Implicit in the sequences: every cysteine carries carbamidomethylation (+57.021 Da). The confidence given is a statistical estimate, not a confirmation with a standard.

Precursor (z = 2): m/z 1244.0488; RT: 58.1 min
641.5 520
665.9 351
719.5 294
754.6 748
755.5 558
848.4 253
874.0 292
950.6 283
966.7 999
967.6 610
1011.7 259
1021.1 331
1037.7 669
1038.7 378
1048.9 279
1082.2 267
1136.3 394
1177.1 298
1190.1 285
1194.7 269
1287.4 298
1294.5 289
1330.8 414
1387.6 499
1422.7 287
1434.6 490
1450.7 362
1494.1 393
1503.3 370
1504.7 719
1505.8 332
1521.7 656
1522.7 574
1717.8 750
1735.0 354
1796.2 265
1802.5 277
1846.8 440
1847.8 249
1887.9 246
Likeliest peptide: CGDDEDCFTGHGVAPDIGPIINK
Estimated confidence: good
Alternative assignments: none
PTMs: only the fixed ones
Chemical formula: C104H159N29O38S2
Cleavages seen: 7 of 22
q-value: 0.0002
From protein: Sperm acrosome associated 4 (SPACA4, D5K890)
Position in protein: 41-63
Protein's organism: Sus scrofa
Order taken from the database: C1-D6, C7-G10, G12-V13, P15-D16, G18-K23
Peak labels:
641.5 520 y6
665.9 351 y13++
719.5 294 n/a
754.6 748 y7
755.5 558 n/a
848.4 253 n/a
874.0 292 n/a
950.6 283 n/a
966.7 999 y9
967.6 610 y9 isotope
1011.7 259 y19-H2O++
1021.1 331 n/a
1037.7 669 y10
1038.7 378 y10 isotope
1048.9 279 n/a
1082.2 267 n/a
1136.3 394 n/a
1177.1 298 n/a
1190.1 285 n/a
1194.7 269 n/a
1287.4 298 n/a
1294.5 289 b11
1330.8 414 y13
1387.6 499 n/a
1422.7 287 n/a
1434.6 490 n/a
1450.7 362 b13
1494.1 393 n/a
1503.3 370 n/a
1504.7 719 n/a
1505.8 332 n/a
1521.7 656 b14
1522.7 574 b14 isotope
1717.8 750 n/a
1735.0 354 n/a
1796.2 265 y17
1802.5 277 n/a
1846.8 440 b17
1847.8 249 b17 isotope
1887.9 246 n/a

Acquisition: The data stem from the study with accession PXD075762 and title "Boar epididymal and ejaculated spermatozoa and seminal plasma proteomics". organism=Sus scrofa domesticus. The sample: strain: Pietrain; material: epididymal spermatozoa; health: mature fertile; fraction: gel band 19; extract: SDS extraction, SDS-PAGE in-gel tryptic digest. Proteins were cut into peptides with trypsin. Setup: LTQ Orbitrap Velos, CID. The fragment scans are low resolution (about ±0.5 m/z).